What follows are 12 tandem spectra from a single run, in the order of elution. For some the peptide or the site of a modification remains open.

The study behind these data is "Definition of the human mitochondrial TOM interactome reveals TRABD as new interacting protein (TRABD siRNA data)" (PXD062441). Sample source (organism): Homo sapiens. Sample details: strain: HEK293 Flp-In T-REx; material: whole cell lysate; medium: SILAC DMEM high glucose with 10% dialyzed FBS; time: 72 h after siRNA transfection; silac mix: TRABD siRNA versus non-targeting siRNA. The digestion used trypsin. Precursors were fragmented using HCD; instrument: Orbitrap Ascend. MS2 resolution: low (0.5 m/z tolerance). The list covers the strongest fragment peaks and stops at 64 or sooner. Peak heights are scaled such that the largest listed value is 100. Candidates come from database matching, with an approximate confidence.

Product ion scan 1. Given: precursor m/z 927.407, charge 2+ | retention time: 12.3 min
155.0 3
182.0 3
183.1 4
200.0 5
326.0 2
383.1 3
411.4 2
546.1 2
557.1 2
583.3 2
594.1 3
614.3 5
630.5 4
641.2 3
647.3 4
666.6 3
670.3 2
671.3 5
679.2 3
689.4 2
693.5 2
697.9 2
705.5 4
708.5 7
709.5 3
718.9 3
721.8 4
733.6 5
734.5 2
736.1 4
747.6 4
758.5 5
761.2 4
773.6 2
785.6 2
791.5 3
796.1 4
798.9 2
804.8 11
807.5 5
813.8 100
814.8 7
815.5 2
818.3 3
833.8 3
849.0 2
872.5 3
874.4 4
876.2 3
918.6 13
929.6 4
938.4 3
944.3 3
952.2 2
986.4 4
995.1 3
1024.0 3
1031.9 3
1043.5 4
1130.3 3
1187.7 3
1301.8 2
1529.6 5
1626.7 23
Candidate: QVPGGGGGGGSGGGGGSGGGGSGGGR(+10)
Match probability: 99%
Could also be: none
Modified residues: a heavy SILAC label on R26
Formula: C62[13C]6H110N26[15N]4O31
Neutral mass: 1852.799 Da
Interpreted peaks: 614.3: y(8) | 671.3: y(9) | 758.5: y(10) | 815.5: y(11) | 872.5: y(12) | 929.6: y(13) | 986.4: y(14) | 1043.5: y(15) | 1187.7: y(17) | 1301.8: y(19) | 708.5: y(21)++ | 1529.6: y(23) | 1626.7: y(24) | 813.8: y(24)++ | 804.8: y(24)-H2O++ | 200.0: a(2) | 411.4: a(5) | 918.6: precursor-H2O++

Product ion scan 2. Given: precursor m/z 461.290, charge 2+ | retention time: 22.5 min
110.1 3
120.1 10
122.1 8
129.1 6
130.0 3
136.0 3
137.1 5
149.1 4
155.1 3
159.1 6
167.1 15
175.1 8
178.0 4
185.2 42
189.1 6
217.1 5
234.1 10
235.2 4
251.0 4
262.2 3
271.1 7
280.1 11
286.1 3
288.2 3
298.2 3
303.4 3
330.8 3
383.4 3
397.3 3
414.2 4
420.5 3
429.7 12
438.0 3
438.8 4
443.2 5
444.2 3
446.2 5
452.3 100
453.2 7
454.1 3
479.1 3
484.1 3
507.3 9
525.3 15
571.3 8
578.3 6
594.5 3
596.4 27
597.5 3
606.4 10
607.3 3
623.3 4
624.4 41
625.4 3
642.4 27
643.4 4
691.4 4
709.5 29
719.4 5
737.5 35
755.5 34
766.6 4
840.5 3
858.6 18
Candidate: R(+10)LASSVLR(+10)
Match probability: 99%
Could also be: none
Modified residues: a heavy SILAC label on R1 and a heavy SILAC label on R8
Formula: C26[13C]12H72N6[15N]8O11
Neutral mass: 920.565 Da
Interpreted peaks: 185.2: y(1) | 298.2: y(2) | 397.3: y(3) | 571.3: y(5) | 642.4: y(6) | 755.5: y(7) | 280.1: b(2) | 525.3: b(5) | 624.4: b(6) | 737.5: b(7) | 167.1: y(1)-H2O | 262.2: b(2)-H2O | 507.3: b(5)-H2O | 606.4: b(6)-H2O | 719.4: b(7)-H2O | 596.4: a(6) | 709.5: a(7) | 452.3: precursor-H2O++ | 643.4: y(6) isotope

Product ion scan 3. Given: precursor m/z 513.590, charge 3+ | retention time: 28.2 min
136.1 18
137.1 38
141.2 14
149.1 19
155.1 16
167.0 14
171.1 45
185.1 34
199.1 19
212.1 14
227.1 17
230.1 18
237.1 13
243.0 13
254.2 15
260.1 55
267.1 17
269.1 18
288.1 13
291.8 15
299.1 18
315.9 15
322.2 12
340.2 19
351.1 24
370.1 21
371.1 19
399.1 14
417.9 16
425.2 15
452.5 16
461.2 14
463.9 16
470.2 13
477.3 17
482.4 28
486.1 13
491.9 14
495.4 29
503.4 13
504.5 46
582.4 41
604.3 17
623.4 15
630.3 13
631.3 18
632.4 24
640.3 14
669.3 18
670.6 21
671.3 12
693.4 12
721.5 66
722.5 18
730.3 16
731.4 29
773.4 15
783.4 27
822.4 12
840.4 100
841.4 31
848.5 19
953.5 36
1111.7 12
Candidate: VVDNSALGNSPYHR(+10)
Match probability: 99%
Could also be: none
Modified residues: a heavy SILAC label on R14
Formula: C59[13C]6H101N17[15N]4O22
Neutral mass: 1537.748 Da
Interpreted peaks: 185.1: y(1) | 322.2: y(2) | 582.4: y(4) | 291.8: y(4)++ | 669.3: y(5) | 783.4: y(6) | 840.4: y(7) | 953.5: y(8) | 477.3: y(8)++ | 1111.7: y(10) | 199.1: b(2) | 822.4: y(7)-H2O | 171.1: a(2) | 136.1: immonium Y | 841.4: y(7) isotope

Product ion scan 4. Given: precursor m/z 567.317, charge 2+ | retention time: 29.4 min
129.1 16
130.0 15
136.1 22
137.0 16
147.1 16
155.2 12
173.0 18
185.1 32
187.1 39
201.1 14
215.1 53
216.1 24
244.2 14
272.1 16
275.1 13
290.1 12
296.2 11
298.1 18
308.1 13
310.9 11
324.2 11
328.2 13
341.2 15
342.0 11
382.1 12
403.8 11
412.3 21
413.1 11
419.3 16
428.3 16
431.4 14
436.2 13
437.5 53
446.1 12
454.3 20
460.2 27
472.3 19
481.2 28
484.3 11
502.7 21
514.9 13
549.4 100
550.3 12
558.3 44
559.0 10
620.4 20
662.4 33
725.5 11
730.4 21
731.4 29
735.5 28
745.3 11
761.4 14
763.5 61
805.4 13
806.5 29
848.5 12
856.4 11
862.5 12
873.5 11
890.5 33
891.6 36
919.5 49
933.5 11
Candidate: ELQTLHNLR(+10)
Match probability: 99%
Could also be: none
Modified residues: a heavy SILAC label on R9
Formula: C42[13C]6H82N12[15N]4O15
Neutral mass: 1132.619 Da
Interpreted peaks: 185.1: y(1) | 298.1: y(2) | 412.3: y(3) | 549.4: y(4) | 662.4: y(5) | 763.5: y(6) | 891.6: y(7) | 472.3: b(4) | 873.5: y(7)-H2O | 454.3: b(4)-H2O | 215.1: a(2) | 558.3: precursor-H2O++ | 550.3: y(4) isotope

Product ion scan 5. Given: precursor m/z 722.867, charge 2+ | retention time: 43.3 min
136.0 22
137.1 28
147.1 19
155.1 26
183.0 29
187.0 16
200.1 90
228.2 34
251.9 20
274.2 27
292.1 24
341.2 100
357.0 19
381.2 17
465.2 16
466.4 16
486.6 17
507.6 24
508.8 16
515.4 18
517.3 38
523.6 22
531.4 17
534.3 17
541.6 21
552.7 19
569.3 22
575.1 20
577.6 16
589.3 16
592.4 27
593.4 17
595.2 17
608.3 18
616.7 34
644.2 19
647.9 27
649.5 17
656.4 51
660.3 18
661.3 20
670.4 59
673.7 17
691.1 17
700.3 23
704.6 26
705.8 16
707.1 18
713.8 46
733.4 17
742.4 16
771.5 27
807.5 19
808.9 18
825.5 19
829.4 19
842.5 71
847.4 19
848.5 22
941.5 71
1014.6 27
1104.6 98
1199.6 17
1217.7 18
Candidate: NLLYVADSYNHK(+8)
Match probability: 99%
Could also be: none
Modified residues: a heavy SILAC label on K12
Formula: C59[13C]6H97N15[15N]2O20
Neutral mass: 1443.719 Da
Interpreted peaks: 155.1: y(1) | 292.1: y(2) | 569.3: y(4) | 656.4: y(5) | 842.5: y(7) | 941.5: y(8) | 1104.6: y(9) | 1217.7: y(10) | 228.2: b(2) | 341.2: b(3) | 137.1: y(1)-H2O | 274.2: y(2)-H2O | 825.5: y(7)-NH3 | 1199.6: y(10)-H2O | 200.1: a(2) | 771.5: y(6) or b(7)-H2O | 713.8: precursor-H2O++ | 136.0: immonium Y

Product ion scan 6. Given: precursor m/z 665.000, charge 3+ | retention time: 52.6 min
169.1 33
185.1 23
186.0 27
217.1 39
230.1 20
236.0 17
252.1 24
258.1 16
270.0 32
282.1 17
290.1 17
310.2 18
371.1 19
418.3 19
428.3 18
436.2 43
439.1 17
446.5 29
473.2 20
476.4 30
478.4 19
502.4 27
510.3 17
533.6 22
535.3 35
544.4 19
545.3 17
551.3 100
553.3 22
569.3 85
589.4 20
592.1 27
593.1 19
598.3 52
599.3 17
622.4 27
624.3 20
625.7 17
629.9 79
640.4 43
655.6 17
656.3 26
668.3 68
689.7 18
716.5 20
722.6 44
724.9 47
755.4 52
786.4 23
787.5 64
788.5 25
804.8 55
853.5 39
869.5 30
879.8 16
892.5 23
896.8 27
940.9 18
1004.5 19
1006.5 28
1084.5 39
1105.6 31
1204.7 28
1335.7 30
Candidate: LSSPC(cam)IMVVNHDASSIPR(+10)
Match probability: 99%
Could also be: none
Modified residues: carbamidomethylation on C5 and a heavy SILAC label on R18
Formula: C77[13C]6H139N21[15N]4O27S2
Neutral mass: 1991.978 Da
Interpreted peaks: 185.1: y(1) | 282.1: y(2) | 569.3: y(5) | 640.4: y(6) | 755.4: y(7) | 892.5: y(8) | 1006.5: y(9) | 1105.6: y(10) | 553.3: y(10)++ | 1204.7: y(11) | 1335.7: y(12) | 724.9: y(13)++ | 804.8: y(14)++ | 853.5: y(15)++ | 598.3: y(16)+++ | 940.9: y(17)++ | 551.3: b(10)++ | 622.4: y(6)-H2O | 544.4: y(10)-H2O++ | 668.3: y(12)++ or b(12)-H2O++

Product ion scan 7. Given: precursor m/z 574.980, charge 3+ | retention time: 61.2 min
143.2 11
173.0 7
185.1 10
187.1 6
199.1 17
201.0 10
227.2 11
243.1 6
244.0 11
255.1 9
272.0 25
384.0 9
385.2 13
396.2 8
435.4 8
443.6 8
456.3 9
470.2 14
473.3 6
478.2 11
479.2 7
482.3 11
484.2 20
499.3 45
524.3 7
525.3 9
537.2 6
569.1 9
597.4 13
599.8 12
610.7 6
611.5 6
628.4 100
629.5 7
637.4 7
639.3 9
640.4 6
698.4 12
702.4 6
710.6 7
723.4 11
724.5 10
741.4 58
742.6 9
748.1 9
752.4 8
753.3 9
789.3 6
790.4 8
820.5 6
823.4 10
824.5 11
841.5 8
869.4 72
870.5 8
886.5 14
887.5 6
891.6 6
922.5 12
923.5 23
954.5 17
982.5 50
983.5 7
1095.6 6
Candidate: AFAH(cam)ITGGGLLENIPR
Match probability: 35%
Could also be: (cam)-AFAHITGGGLLENIPR [30%]; none of these [35%]
Same sequence; the site is what is uncertain.
Neutral mass: 1721.918 Da
Interpreted peaks (top candidate): 385.2: y(3) | 499.3: y(4) | 628.4: y(5) | 741.4: y(6) | 753.3: y(14)++ | 484.2: b(4) | 597.4: b(5) | 698.4: b(6) | 869.4: b(9) | 435.4: b(9)++ | 982.5: b(10) | 1095.6: b(11) | 255.1: y(2)-NH3 | 482.3: y(4)-NH3 | 723.4: y(6)-H2O | 272.0: y(2) or b(3)-H2O | 456.3: y(8)++ or a(4) | 569.1: precursor-H2O+++ | 629.5: y(5) isotope | 742.6: y(6) isotope | 870.5: b(9) isotope | 983.5: b(10) isotope

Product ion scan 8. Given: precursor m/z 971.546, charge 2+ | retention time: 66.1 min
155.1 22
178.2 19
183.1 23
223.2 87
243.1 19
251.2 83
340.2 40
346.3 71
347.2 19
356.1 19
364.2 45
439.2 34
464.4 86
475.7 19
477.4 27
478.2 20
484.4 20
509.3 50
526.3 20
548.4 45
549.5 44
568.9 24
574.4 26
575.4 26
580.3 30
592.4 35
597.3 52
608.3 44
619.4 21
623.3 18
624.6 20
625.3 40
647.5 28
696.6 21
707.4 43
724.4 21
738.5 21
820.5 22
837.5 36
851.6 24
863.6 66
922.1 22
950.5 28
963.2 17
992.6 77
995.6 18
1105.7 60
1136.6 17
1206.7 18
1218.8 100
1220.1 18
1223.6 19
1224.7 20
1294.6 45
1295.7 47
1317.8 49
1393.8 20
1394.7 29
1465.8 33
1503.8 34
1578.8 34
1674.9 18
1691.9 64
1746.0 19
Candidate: VPAGNWVLIEGVDQPIVK(+8)
Match probability: 99%
Could also be: none
Modified residues: a heavy SILAC label on K18
Formula: C84[13C]6H144N20[15N]2O25
Neutral mass: 1941.077 Da
Interpreted peaks: 155.1: y(1) | 464.4: y(4) | 592.4: y(5) | 707.4: y(6) | 863.6: y(8) | 992.6: y(9) | 1105.7: y(10) | 1218.8: y(11) | 1317.8: y(12) | 1503.8: y(13) | 1674.9: y(15) | 1746.0: y(16) | 922.1: y(17)++ | 439.2: b(5) | 625.3: b(6) | 724.4: b(7) | 837.5: b(8) | 950.5: b(9) | 1136.6: b(11) | 574.4: y(5)-H2O | 608.3: b(6)-NH3 | 820.5: b(8)-NH3 | 597.3: a(6)

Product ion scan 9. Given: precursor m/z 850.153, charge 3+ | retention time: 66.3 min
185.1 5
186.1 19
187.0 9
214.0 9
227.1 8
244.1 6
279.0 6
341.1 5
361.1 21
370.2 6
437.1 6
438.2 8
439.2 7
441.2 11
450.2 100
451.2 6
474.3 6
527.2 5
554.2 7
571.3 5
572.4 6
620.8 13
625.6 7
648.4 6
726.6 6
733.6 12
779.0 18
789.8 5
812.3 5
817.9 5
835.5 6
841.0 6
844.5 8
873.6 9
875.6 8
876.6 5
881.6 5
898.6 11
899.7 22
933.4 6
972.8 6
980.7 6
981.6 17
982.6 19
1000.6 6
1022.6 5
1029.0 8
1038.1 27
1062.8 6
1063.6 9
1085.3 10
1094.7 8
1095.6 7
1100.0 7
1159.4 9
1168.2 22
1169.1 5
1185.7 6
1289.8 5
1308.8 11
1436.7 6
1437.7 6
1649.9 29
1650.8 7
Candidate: NVFIIGATNR(+10)PDIIDPAILR(+10)PGR(+10)
Match probability: 90%
Could also be: none
Modified residues: a heavy SILAC label on R10, a heavy SILAC label on R20 and a heavy SILAC label on R23
Formula: C95[13C]18H188N22[15N]12O31
Neutral mass: 2547.437 Da
Interpreted peaks: 185.1: y(1) | 899.7: y(8) | 450.2: y(8)++ | 620.8: y(11)++ | 981.6: y(18)++ | 1038.1: y(19)++ | 1094.7: y(20)++ | 1168.2: y(21)++ | 812.3: y(22)+++ | 214.0: b(2) | 361.1: b(3) | 474.3: b(4) | 1308.8: b(12) | 1649.9: b(15) | 1022.6: b(19)++ | 881.6: y(8)-H2O | 1029.0: y(19)-H2O++ | 1159.4: y(21)-H2O++ | 186.1: a(2) | 844.5: precursor-H2O+++ | 1650.8: b(15) isotope

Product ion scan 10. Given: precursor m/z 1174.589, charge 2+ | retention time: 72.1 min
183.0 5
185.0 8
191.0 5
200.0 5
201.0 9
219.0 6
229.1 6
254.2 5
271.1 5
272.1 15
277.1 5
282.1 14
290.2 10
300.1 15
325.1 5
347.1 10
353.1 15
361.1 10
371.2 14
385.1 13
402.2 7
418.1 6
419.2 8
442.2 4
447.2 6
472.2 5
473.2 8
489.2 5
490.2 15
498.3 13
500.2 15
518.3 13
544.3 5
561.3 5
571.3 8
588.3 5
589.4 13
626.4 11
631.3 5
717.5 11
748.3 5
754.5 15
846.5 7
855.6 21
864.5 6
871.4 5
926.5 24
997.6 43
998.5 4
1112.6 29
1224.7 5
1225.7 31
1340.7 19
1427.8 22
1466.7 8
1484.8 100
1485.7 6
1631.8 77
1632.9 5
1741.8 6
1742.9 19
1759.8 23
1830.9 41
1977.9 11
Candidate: EVAAFAQFGSDLDAATQQLLSR(+10)
Match probability: 99%
Could also be: none
Modified residues: a heavy SILAC label on R22
Formula: C96[13C]6H160N24[15N]4O35
Neutral mass: 2347.163 Da
Interpreted peaks: 185.0: y(1) | 385.1: y(3) | 498.3: y(4) | 626.4: y(5) | 754.5: y(6) | 855.6: y(7) | 926.5: y(8) | 997.6: y(9) | 1112.6: y(10) | 1225.7: y(11) | 1340.7: y(12) | 1427.8: y(13) | 1484.8: y(14) | 1631.8: y(15) | 1759.8: y(16) | 1830.9: y(17) | 1977.9: y(18) | 229.1: b(2) | 300.1: b(3) | 371.2: b(4) | 518.3: b(5) | 589.4: b(6) | 717.5: b(7) | 864.5: b(8) | 254.2: y(2)-H2O | 1466.7: y(14)-H2O | 1741.8: y(16)-H2O | 1742.9: y(16)-NH3 | 871.4: y(16)-H2O++ | 282.1: b(3)-H2O | 353.1: b(4)-H2O | 500.2: b(5)-H2O | 571.3: b(6)-H2O | 846.5: b(8)-H2O | 201.0: a(2) | 490.2: a(5) | 561.3: a(6) | 272.1: y(2) or a(3) | 998.5: y(9) isotope | 1485.7: y(14) isotope | 1632.9: y(15) isotope

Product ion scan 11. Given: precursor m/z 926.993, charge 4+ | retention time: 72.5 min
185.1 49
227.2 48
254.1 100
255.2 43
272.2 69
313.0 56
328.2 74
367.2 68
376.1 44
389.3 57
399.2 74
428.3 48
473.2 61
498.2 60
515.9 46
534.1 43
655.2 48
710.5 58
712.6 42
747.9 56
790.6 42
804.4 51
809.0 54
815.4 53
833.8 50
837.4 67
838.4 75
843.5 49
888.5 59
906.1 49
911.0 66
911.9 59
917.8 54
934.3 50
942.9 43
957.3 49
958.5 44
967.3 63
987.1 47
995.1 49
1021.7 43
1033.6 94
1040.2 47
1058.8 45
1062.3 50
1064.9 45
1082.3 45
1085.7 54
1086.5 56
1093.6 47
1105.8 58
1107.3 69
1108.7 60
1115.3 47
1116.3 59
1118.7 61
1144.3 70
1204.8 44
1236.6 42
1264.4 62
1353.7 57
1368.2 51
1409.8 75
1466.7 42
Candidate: (cam)-LTISPDYAYGATGHPGIIPPHATLVFDVELLKLE
Match probability: 40%
Could also be: none of these [60%]
Neutral mass: 3703.943 Da
Interpreted peaks: 389.3: y(3) | 843.5: y(7) | 1105.8: y(9) | 1204.8: y(10) | 272.2: b(2) | 942.9: b(18)++ | 1040.2: b(20)++ | 1108.7: b(21)++ | 1144.3: b(22)++

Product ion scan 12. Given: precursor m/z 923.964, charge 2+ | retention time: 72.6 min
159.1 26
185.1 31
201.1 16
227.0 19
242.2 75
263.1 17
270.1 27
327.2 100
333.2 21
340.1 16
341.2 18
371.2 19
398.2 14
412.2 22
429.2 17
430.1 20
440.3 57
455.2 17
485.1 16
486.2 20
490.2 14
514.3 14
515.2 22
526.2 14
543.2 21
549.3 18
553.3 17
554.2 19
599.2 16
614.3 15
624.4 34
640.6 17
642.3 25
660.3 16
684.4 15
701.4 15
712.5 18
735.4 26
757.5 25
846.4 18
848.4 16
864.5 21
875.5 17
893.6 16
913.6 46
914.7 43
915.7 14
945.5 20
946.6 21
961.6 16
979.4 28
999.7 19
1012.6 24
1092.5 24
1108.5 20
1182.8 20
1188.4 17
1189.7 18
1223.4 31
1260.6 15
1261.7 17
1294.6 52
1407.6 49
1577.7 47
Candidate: (cam)-VLGILAMIDEGETDWK
Match probability: 70%
Could also be: none of these [30%]
Neutral mass: 1845.913 Da
Interpreted peaks: 333.2: y(2) | 549.3: y(4) | 735.4: y(6) | 864.5: y(7) | 979.4: y(8) | 490.2: y(8)++ | 1092.5: y(9) | 1223.4: y(10) | 1294.6: y(11) | 1407.6: y(12) | 1577.7: y(14) | 270.1: b(2) | 327.2: b(3) | 440.3: b(4) | 553.3: b(5) | 624.4: b(6) | 660.3: y(5)-H2O | 242.2: a(2) | 412.2: a(4) | 846.4: y(7)-H2O or y(15)++ | 159.1: immonium W